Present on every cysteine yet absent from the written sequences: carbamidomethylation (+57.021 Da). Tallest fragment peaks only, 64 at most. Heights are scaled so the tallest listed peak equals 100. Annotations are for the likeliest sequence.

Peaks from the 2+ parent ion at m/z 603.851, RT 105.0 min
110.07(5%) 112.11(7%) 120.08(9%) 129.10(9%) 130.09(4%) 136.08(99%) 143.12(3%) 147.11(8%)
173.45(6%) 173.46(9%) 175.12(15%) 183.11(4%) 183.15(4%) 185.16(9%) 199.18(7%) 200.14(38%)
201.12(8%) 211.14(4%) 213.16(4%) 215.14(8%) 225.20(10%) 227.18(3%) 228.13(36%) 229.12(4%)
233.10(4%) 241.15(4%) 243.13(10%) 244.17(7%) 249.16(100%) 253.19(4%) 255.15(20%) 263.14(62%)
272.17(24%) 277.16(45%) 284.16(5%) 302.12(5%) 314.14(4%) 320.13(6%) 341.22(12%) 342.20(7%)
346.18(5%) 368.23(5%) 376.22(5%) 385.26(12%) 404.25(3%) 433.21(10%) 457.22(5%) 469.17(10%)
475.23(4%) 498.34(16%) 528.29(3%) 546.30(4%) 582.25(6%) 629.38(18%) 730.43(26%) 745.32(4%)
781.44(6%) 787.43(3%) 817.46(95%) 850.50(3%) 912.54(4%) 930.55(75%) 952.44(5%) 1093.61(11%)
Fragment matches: 175.12: y1 +R | 272.17: y2 +P | 385.26: y3 +L | 498.34: y4 +L | 629.38: y5 +M | 730.43: y6 +T | 817.46: y7 +S | 930.55: y8 +I | 1093.61: y9 +Y | 277.16: b2 +LY | 255.15: y2-NH3 | 368.23: y3-NH3 | 912.54: y8-H2O | 249.16: a2 | 183.11: int. IS-H2O | 183.15: int. LP-CO | 199.18: int. LL-CO | 201.12: int. IS | 211.14: int. LP | 227.18: int. LL | 233.10: int. TM | 302.12: int. STM-H2O | 320.13: int. STM | 346.18: int. TML | 433.21: int. ISTM | 136.08: imm(Y)
Candidate peptides:
* LYISTMLLPR | secure
Monoisotopic mass: 1205.6842 Da | Share of listed intensity explained: 64% | Cleavages seen: 9 of 9 | Taxon: Fusobacterium nucleatum | Precursor neutral mass: 1205.687 Da | Order not shown by the fragments: none

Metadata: organism=Fusobacterium nucleatum subsp. nucleatum ATCC 23726. The sample: strain: ATCC 23726; material: cells; genome: NZ_CP028109.1. Protease: trypsin. Note that the data were acquired on Orbitrap Fusion with HCD fragmentation.